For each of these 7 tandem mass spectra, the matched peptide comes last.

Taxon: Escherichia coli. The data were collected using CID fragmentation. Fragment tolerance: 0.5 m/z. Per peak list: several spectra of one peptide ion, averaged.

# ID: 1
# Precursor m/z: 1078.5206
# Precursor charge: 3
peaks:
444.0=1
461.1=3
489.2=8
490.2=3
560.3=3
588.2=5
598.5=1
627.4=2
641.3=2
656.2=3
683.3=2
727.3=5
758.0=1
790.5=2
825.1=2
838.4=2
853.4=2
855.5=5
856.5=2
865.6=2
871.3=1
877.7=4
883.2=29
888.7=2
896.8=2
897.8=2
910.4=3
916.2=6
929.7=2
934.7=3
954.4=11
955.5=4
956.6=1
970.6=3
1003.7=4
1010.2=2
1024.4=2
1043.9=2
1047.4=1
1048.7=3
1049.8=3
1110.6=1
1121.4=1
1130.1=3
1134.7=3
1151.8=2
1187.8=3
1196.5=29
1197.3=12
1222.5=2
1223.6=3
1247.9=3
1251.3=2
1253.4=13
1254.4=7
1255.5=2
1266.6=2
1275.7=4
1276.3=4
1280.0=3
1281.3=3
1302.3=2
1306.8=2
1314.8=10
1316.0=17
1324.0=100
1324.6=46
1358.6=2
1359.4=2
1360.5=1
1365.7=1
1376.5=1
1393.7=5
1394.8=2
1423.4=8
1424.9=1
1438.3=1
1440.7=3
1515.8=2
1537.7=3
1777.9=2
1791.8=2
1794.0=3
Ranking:
- Q[-17.0265]VDYVPGTPC[+57.0215]KPDQQNGIWIVQAHEWGK, 99%
PTMs: cyclisation to pyroglutamate on Q1 and carbamidomethylation on C10
Backbone bonds with an ion: 10 of 27
Fragment matches: 1324.0 [y23++] | 1196.5 [y20++] | 883.2 [y23+++] | 954.4 [y8+] | 1314.8 [y23-H2O++] | 489.2 [b4+] | 588.2 [b5+] | 727.3 [y6+] | 955.5 [y8+ M+1] | 656.2 [y5+] | 1537.7 [y13+] | 461.1 [a4+] | 490.2 [b4+ M+1] | 1440.7 [b13+] | 627.4 [y10++] | 838.4 [y7-NH3+] | 1515.8 [b26++]

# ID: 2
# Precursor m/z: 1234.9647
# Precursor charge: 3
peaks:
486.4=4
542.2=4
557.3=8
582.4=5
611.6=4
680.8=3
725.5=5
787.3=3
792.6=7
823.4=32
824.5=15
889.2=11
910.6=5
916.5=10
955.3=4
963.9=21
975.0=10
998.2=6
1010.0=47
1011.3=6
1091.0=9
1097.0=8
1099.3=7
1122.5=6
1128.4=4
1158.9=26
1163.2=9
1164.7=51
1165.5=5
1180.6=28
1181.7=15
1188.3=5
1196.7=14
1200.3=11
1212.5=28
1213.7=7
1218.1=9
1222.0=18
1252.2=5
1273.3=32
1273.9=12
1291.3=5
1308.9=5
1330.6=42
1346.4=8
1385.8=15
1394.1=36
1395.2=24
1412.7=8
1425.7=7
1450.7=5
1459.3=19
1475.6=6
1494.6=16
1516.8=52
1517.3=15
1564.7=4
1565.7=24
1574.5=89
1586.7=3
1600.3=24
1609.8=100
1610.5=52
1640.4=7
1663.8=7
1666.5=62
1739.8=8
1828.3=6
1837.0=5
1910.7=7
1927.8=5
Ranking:
- VLC[+57.0215]IADDEQDALTQLAAVLAVGSQVLWPDDALHR, 90%
PTMs: carbamidomethylation on C3
Backbone bonds with an ion: 12 of 33
Fragment matches: 1609.8 [y30++] | 1164.7 [y32+++] | 1010.0 [y19++] | 1330.6 [y25++] | 1394.1 [y26++] | 823.4 [y7+] | 1180.6 [y22++] | 1212.5 [b11-H2O+] | 1600.3 [y30-H2O++] | 963.9 [b18++] | 824.5 [y7+ M+1] | 889.2 [y16++] | 916.5 [b8+] | 1739.8 [b16-NH3+] | 557.3 [b5+] | 1097.0 [b21-H2O++ or b21-NH3++] | 1663.8 [y15+] | 1213.7 [b11-H2O+ M+1] | 1475.6 [y13-H2O+] | 1122.5 [y9+] | 1291.3 [b25++] | 486.4 [b4+] | 787.3 [b7+]

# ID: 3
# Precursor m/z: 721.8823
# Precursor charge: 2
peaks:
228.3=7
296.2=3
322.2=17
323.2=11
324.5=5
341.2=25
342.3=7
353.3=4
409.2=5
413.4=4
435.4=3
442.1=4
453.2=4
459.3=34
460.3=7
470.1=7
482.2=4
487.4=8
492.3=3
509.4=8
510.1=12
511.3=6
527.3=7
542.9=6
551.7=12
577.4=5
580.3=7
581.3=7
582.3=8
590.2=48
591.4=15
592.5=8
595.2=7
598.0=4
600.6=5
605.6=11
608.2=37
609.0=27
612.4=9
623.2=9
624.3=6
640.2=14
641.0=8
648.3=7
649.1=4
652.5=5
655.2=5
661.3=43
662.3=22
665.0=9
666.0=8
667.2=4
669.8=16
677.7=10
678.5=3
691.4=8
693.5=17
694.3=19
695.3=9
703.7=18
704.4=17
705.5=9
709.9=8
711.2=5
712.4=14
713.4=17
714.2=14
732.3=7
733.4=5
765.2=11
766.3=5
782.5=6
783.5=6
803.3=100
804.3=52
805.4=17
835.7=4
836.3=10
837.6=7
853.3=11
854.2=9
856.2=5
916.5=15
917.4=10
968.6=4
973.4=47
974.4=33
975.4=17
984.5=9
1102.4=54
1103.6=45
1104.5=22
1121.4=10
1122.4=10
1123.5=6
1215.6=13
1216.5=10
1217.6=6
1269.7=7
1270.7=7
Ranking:
- NLIEGIAAAMHFR, 99%
PTMs: none
Backbone bonds with an ion: 11 of 12
Fragment matches: 803.3 [y7+] | 1102.4 [y10+] | 804.3 [y7+ M+1] | 590.2 [y4+] | 973.4 [y9+] | 1103.6 [y10+ M+1] | 661.3 [y5+] | 608.2 [y11++] | 459.3 [y3+] | 974.4 [y9+ M+1] | 341.2 [b3+] | 662.3 [y5+ M+1] | 694.3 [b7-NH3+] | 693.5 [b7-H2O+] | 322.2 [y2+] | 916.5 [y8+] | 640.2 [b6+] | 1215.6 [y11+] | 551.7 [y10++] | 510.1 [b5-NH3+] | 853.3 [b9+] | 836.3 [b9-NH3+] | 917.4 [y8+ M+1] | 1121.4 [b11+] | 1216.5 [y11+ M+1] | 612.4 [a6+] | 984.5 [b10+] | 623.2 [b6-NH3+] | 695.3 [b7-NH3+ M+1] | 665.0 [y12++] | 487.4 [y9++] | 509.4 [b5-H2O+] | 527.3 [b5+] | 732.3 [y6+] | 460.3 [y3+ M+1] | 228.3 [b2+] | 470.1 [b4+] | 782.5 [b8+] | 453.2 [b4-NH3+]

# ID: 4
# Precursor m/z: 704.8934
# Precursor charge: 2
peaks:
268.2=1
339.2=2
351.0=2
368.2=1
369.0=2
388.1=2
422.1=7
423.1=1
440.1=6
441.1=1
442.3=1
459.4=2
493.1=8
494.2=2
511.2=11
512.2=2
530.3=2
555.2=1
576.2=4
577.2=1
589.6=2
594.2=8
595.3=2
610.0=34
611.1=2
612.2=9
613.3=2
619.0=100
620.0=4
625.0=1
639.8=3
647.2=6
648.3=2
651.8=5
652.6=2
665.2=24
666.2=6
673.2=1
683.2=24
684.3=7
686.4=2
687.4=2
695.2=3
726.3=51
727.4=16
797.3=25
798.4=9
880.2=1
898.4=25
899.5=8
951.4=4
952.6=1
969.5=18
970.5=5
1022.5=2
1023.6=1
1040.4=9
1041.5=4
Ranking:
- TAPVAATAPVAASGPK, 99%
PTMs: none
Backbone bonds with an ion: 7 of 15
Fragment matches: 619.0 [y14++] | 726.3 [y8+] | 610.0 [y14-H2O++] | 797.3 [y9+] | 898.4 [y10+] | 665.2 [b8-H2O+] | 683.2 [b8+] | 969.5 [y11+] | 727.4 [y8+ M+1] | 511.2 [b6+] | 798.4 [y9+ M+1] | 1040.4 [y12+] | 612.2 [b7+] | 594.2 [b7-H2O+] | 493.1 [b6-H2O+] | 899.5 [y10+ M+1] | 422.1 [b5-H2O+] | 684.3 [b8+ M+1] | 440.1 [b5+] | 666.2 [b8-H2O+ M+1] | 970.5 [y11+ M+1] | 1041.5 [y12+ M+1] | 951.4 [y11-H2O+] | 1022.5 [y12-H2O+] | 613.3 [b7+ M+1] | 494.2 [b6-H2O+ M+1] | 595.3 [b7-H2O+ M+1] | 388.1 [y4+] | 952.6 [y11-H2O+ M+1] | 423.1 [b5-H2O+ M+1] | 1023.6 [y12-H2O+ M+1]

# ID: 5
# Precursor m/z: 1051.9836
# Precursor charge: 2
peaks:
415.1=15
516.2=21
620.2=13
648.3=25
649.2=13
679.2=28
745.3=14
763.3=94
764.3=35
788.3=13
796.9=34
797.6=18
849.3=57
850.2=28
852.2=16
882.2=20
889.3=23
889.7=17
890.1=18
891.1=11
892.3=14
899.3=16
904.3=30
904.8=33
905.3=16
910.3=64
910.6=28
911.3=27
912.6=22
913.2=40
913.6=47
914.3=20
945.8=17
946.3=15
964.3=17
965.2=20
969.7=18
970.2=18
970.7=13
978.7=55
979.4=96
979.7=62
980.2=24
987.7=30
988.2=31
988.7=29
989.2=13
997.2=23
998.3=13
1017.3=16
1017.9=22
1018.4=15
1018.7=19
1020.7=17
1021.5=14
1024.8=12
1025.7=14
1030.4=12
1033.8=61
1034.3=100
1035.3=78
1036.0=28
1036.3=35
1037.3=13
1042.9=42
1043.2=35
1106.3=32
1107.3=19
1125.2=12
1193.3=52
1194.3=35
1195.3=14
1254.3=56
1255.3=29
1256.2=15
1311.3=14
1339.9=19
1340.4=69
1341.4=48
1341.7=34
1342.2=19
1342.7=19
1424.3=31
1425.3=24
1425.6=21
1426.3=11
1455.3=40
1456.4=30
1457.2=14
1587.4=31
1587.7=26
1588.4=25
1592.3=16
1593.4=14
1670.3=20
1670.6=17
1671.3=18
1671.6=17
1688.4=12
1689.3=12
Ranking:
- Q[-17.0265]TLGQHDFSAGEGLYTHMK, 99%
PTMs: cyclisation to pyroglutamate on Q1
Backbone bonds with an ion: 15 of 18
Fragment matches: 763.3 [b7+] | 1035.3 [y9+] | 1340.4 [y12+] | 910.3 [b8+] | 849.3 [y7+] | 1254.3 [b12+] | 1193.3 [y11+] | 1341.4 [y12+ M+1] | 1042.9 [precursor-H2O++] | 913.2 [b17++] | 1455.3 [y13+] | 764.3 [b7+ M+1] | 1194.3 [y11+ M+1] | 796.9 [y14++] | 1106.3 [y10+] | 1587.4 [b15+] | 1424.3 [b14+] | 1456.4 [y13+ M+1] | 1255.3 [b12+ M+1] | 679.2 [y5+] | 850.2 [y7+ M+1] | 648.3 [b6+] | 1425.3 [b14+ M+1] | 997.2 [b9+] | 889.3 [y16++] | 516.2 [y4+] | 882.2 [a8+] | 945.8 [y17++] | 1670.6 [b16-H2O+] | 1017.3 [y9-H2O+] | 415.1 [y3+] | 1311.3 [b13+] | 892.3 [b8-H2O+] | 620.2 [a6+] | 649.2 [b6+ M+1] | 998.3 [b9+ M+1] | 1689.3 [b16+ M+1] | 1125.2 [b11+] | 1688.4 [b16+]

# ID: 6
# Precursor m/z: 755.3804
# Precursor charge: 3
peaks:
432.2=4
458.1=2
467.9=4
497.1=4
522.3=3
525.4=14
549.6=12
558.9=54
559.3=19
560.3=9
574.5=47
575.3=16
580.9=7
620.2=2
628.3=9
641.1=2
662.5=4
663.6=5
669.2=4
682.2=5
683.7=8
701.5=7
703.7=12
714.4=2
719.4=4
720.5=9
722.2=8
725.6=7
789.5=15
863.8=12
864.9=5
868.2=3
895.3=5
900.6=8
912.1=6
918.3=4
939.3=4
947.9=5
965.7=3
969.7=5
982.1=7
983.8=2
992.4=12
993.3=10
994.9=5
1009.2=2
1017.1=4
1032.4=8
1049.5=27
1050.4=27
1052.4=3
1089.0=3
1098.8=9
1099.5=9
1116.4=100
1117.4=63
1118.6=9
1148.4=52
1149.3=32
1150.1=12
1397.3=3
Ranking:
- TAGVEC[+57.0215]FVQGVPTEPAVDLFK, 90%
PTMs: carbamidomethylation on C6
Backbone bonds with an ion: 7 of 20
Fragment matches: 1116.4 [y10+] | 1117.4 [y10+ M+1] | 558.9 [y10++] | 1148.4 [b11+] | 574.5 [b11++] | 1149.3 [b11+ M+1] | 1050.4 [b20-H2O++] | 1049.5 [b10+] | 789.5 [y7+] | 525.4 [b10++] | 992.4 [b9+] | 1099.5 [y10-NH3+] | 628.3 [y12-NH3++ or y12-H2O++] | 1032.4 [b10-NH3+] | 918.3 [y8+] | 522.3 [y4+] | 458.1 [b5+]

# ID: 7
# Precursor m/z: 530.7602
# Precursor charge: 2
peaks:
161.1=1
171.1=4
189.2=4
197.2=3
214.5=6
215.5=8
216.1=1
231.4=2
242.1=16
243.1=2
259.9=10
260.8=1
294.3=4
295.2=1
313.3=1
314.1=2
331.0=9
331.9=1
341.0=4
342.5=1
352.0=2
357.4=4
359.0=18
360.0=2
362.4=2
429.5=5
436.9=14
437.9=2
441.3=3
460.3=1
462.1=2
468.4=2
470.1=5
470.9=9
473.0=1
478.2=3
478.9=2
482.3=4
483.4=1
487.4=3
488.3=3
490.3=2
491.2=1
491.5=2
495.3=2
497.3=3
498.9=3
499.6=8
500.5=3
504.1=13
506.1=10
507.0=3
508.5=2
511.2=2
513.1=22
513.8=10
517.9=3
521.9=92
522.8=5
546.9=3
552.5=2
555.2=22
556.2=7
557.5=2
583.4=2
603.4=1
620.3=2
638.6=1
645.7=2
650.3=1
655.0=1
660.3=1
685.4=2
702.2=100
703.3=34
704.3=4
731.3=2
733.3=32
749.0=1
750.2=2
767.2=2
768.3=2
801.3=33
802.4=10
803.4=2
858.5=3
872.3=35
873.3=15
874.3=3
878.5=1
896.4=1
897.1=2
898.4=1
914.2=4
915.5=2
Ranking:
- STAVFNM[+15.9949]FK, 99%
PTMs: oxidation on M7
Backbone bonds with an ion: 6 of 8
Fragment matches: 702.2 [y5+] | 521.9 [precursor-H2O++] | 872.3 [y7+] | 703.3 [y5+ M+1] | 801.3 [y6+] | 555.2 [y4+] | 359.0 [b4+] | 242.1 [b3-H2O+] | 873.3 [y7+ M+1] | 436.9 [y7++] | 802.4 [y6+ M+1] | 259.9 [b3+] | 506.1 [b5+] | 556.2 [y4+ M+1] | 171.1 [b2-H2O+] | 341.0 [b4-H2O+] | 914.2 [b8+] | 507.0 [b5+ M+1] | 767.2 [b7+] | 360.0 [b4+ M+1]